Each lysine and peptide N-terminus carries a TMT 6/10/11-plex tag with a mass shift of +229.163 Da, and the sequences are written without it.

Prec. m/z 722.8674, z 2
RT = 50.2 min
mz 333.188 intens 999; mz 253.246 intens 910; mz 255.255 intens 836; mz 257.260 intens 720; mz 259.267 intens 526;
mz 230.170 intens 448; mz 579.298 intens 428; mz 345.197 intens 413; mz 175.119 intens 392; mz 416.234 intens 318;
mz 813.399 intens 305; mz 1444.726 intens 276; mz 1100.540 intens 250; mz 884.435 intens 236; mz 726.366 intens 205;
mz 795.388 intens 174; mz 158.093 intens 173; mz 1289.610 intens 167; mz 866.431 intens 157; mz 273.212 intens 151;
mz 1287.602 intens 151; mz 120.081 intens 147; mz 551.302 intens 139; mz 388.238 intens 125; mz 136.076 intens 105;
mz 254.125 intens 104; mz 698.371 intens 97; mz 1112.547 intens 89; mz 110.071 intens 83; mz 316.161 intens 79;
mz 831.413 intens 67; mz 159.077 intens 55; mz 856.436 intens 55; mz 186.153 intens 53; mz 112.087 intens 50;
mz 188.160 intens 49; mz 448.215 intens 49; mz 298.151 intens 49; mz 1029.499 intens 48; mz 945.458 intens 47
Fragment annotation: [(333.188, "y_3"), (230.170, "whole tag"), (579.298, "b_3"), (345.197, "b_1"), (175.119, "y_1"), (416.234, "b_2"), (813.399, "b_5"), (1444.726, "prec"), (1100.540, "y_10"), (884.435, "b_6"), (726.366, "b_4"), (795.388, "b_5-H2O"), (158.093, "y_1-NH3"), (866.431, "y_8"), (120.081, "imm F"), (551.302, "a_3"), (388.238, "a_2"), (136.076, "imm Y"), (698.371, "a_4"), (1112.547, "b_8"), (316.161, "y_3-NH3"), (159.077, "int(SA)"), (856.436, "a_6"), (112.087, "imm R-NH3"), (448.215, "y_4"), (1029.499, "y_9")]
Shortlist:
#1 DAYFSAIDGTR, confident, 99%
Modified residues: only the fixed ones
Elemental formula: C61[13C]4H98N15[15N]O21
Calculated monoisotopic mass: 1443.7197 Da
Bonds covered: 9 of 10
Neutral mass: 1443.720 Da

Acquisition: The biological source of the sample is Lathyrus oleraceus subsp. oleraceus. Sample details: material: seed protein isolate. Enzymatic digestion was performed using trypsin. Measured on Q Exactive.